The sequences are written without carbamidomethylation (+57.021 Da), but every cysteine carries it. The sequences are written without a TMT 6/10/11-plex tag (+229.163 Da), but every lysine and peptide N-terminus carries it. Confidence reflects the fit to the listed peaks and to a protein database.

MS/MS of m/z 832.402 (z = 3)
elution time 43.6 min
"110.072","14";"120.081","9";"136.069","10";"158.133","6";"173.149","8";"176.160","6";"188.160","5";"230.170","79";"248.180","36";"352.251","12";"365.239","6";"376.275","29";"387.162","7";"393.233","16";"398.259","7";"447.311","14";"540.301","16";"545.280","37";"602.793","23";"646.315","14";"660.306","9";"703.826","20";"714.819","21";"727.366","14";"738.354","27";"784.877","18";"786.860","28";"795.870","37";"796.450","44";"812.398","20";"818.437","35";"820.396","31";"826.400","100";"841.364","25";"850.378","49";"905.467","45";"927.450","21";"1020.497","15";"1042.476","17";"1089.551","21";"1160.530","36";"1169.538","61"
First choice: YFLHDDRDDGVDYWAK with a sodium ion in place of a proton (+21.982 Da); the site is not settled
Probability: 0.90
Source protein: Bcl-2-associated transcription factor 1 (BCLAF1, Q9NYF8); Protein positions: 846-861; Species: Homo sapiens; Observed mass: 2494.184 Da
Peak annotations: 110.072 imm H, 120.081 imm F, 230.170 intact tag, 365.239 a1+, 376.275 y1+, 387.162 DDR internal, 393.233 b1+, 447.311 y2+, 540.301 b2+, 545.280 y7++, 602.793 y8++, 646.315 b8++, 660.306 y9++, 703.826 b9++, 738.354 y10++, 786.860 y11-H2O++, 795.870 y11++, 796.450 y4+, 826.400 parent-H2O+++, 850.378 b12++, 905.467 b5+, 1020.497 b6+, 1089.551 y7+

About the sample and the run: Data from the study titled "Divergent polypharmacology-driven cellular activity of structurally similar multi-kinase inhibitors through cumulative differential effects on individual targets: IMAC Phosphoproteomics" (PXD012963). This one is from Homo sapiens. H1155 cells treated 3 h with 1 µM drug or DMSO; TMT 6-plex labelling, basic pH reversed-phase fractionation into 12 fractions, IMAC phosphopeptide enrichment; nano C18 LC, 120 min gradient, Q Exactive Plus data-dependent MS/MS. Recorded for this sample: strain: NCI-H1155; material: cells; health: lung cancer cell line; dose: 1 µM; time: 3 h; extract: IMAC phosphopeptide enrichment; tmt channels: DMSO vehicle, foretinib, cabozantinib (duplicates each). Proteins were proteolysed with trypsin.